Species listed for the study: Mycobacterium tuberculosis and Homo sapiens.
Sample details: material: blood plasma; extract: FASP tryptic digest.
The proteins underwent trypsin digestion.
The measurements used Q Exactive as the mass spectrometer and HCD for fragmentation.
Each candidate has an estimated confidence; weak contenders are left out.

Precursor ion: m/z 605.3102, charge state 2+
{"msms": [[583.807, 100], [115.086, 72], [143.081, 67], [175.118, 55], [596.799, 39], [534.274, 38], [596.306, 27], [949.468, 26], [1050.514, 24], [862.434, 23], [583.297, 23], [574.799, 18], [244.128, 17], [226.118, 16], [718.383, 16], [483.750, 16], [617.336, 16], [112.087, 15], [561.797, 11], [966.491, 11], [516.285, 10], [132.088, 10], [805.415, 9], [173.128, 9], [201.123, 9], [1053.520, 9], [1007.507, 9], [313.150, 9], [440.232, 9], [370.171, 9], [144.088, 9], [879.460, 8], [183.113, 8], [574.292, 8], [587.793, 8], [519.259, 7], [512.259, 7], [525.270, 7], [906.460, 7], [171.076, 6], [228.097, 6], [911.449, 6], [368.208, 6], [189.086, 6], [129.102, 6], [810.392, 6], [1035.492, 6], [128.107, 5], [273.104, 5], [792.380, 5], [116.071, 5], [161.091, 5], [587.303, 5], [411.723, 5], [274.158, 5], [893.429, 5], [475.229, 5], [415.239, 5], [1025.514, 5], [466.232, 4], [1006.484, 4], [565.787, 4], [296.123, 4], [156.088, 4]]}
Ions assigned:
| m/z | ion |
|---|---|
| 175.12 | y1 |
| 368.21 | y6++ |
| 411.72 | y7++ |
| 879.46 | y8 |
| 440.23 | y8++ |
| 966.49 | y9 |
| 483.75 | y9++ |
| 534.27 | y10++ |
| 143.08 | b1 |
| 244.13 | b2 |
| 415.24 | y3-NH3 |
| 516.29 | y4-NH3 |
| 617.34 | y5-NH3 |
| 718.38 | y6-NH3 |
| 805.42 | y7-NH3 |
| 862.43 | y8-NH3 |
| 949.47 | y9-NH3 |
| 1050.51 | y10-NH3 |
| 525.27 | y10-H2O++ |
| 226.12 | b2-H2O |
| 313.15 | b3-H2O |
| 370.17 | b4-H2O |
| 115.09 | a1 |
| 596.31 | parent-H2O++ |
| 596.80 | parent-NH3++ |
| 161.09 | int. TS-CO |
| 171.08 | int. TS-H2O |
| 189.09 | int. TS |
| 112.09 | immonium R-NH3 |
Proposed peptides:
1. [Carbamyl]-VTSGSTTTTRR - fairly confident
Chemical formula: C46H84N18O20; Calculated mass: 1208.6109 Da; Intensity explained: 62%; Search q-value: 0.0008; From protein: Fibrinogen alpha chain (FGA, P02671); Species: Homo sapiens